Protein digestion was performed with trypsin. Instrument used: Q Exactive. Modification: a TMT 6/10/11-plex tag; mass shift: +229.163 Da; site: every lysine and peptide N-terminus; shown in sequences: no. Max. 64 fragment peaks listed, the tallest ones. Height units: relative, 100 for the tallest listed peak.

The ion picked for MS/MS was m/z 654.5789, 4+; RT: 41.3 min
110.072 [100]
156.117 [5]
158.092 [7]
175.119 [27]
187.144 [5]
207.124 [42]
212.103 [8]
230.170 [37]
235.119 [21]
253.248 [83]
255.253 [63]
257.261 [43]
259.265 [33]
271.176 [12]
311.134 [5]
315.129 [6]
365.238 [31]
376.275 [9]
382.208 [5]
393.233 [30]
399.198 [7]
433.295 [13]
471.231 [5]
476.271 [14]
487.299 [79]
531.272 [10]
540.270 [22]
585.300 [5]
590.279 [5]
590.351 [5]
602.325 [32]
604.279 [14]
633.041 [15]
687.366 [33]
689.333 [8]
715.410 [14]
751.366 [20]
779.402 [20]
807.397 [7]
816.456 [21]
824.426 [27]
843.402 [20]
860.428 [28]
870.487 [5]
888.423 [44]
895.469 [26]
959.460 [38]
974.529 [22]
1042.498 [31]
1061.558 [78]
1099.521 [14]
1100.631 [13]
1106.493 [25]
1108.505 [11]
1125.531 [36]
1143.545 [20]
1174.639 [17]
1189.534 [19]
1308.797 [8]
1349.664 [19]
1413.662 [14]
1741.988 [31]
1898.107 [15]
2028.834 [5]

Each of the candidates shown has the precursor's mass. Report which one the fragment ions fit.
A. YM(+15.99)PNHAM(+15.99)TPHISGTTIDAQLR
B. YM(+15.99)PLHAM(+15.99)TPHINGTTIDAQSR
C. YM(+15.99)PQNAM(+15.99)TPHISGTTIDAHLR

Answer: A

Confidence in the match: very strong
Ion assignments: Imm-H (110.072), y1-17 (158.092), y1 (175.119), PH-28 internal (207.124), PN internal (212.103), cleaved tag (230.170), PH internal (235.119), y2-17 (271.176), DAQ internal (315.129), a1 (365.238), b1 (393.233), b6-18^2+ (471.231), b2-64 (476.271), y4 (487.299), b2 (540.270), y5-17 (585.300), y5 (602.325), b8^2+ (604.279), b4-64 (687.366), y6 (715.410), b4 (751.366), y7 (816.456), b5-64 (824.426), a5 (860.428), b5 (888.423), b6 (959.460), y9 (974.529), b7-64 (1042.498), y10 (1061.558), b7 (1106.493), b8-64 (1143.545), y11 (1174.639), b8-18 (1189.534)